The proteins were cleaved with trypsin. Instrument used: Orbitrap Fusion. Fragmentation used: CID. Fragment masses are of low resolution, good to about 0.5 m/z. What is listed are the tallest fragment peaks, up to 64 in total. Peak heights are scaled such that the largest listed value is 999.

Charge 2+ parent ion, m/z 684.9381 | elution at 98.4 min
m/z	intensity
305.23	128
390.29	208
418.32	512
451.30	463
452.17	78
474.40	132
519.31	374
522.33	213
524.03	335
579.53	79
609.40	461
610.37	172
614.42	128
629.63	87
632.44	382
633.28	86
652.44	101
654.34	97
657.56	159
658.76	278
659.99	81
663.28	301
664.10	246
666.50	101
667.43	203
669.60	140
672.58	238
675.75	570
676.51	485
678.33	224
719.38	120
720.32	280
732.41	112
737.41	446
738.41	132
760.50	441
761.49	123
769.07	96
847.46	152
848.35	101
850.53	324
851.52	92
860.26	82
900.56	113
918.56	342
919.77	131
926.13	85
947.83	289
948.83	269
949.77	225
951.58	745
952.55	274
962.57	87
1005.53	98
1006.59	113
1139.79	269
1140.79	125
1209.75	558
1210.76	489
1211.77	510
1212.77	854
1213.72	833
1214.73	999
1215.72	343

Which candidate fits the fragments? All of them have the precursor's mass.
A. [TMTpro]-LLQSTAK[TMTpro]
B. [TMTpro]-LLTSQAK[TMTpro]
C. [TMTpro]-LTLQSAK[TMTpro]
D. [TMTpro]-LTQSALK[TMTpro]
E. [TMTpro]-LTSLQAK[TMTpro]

Selected: C, [TMTpro]-LTLQSAK[TMTpro].

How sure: 99%
Annotated peaks: 390.29 (a1) | 418.32 (b1) | 451.30 (y1) | 452.17 (y1 iso1) | 519.31 (b2) | 522.33 (y2) | 609.40 (y3) | 610.37 (y3 iso1) | 614.42 (b3-H2O) | 632.44 (b3) | 633.28 (b3 iso1) | 675.75 (precursor-H2O^2) | 737.41 (y4) | 738.41 (y4 iso1) | 760.50 (b4) | 761.49 (b4 iso1) | 847.46 (b5) | 848.35 (b5 iso1) | 850.53 (y5) | 851.52 (y5 iso1) | 900.56 (b6-H2O) | 918.56 (b6) | 951.58 (y6) | 952.55 (y6 iso1)